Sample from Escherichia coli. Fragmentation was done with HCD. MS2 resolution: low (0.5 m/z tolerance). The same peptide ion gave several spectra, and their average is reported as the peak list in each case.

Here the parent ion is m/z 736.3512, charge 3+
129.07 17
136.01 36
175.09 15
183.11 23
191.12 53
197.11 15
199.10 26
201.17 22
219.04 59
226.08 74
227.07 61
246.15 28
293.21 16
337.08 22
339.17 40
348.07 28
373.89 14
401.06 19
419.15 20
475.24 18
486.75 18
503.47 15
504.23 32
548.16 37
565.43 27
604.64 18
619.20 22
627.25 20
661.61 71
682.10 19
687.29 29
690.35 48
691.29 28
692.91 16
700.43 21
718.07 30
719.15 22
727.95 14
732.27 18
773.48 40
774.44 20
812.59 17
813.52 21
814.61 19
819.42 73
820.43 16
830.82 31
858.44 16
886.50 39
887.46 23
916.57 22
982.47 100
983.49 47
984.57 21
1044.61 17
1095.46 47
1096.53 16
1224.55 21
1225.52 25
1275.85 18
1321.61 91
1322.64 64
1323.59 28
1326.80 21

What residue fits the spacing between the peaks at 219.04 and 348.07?
Taking the difference yields 129.03, in agreement with glutamate (E), residue mass 129.04.

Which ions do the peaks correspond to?
y2 +VK = 246.15, y4 +EE = 504.23, y5 +D = 619.20, y6 +A = 690.35, y7 +E = 819.42, y8 +Y = 982.47, y9 +I = 1095.46, y10 +E = 1224.55, y11 +P = 1321.61, y11++ = 661.61, y12++ +L = 718.07, y14++ +PQ = 830.82, b2 +AF = 219.04, b3 +E = 348.07, b4 +A = 419.15, b8 = 886.50, b11 +PEI = 1225.52, y1-H2O = 129.07, b6-H2O = 627.25, a2 = 191.12, a8 = 858.44, b5 or y9++ = 548.16, Imm-Y = 136.01, y7 iso1 = 820.43, b8 iso1 = 887.46, y9 iso1 = 1096.53, y11 iso1 = 1322.64

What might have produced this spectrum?
1) AFEAEPQLPEIYEADEEVK (confident)

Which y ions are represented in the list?
y2, y4, y5, y6, y7, y8, y9, y10, y11, y12 and y14.

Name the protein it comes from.
DNA polymerase III subunit alpha (dnaE, P10443), residues 474 to 492.

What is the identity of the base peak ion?
m/z 982.47 is assigned as y8, that is, the last 8 residues (YEADEEVK), charge 1+.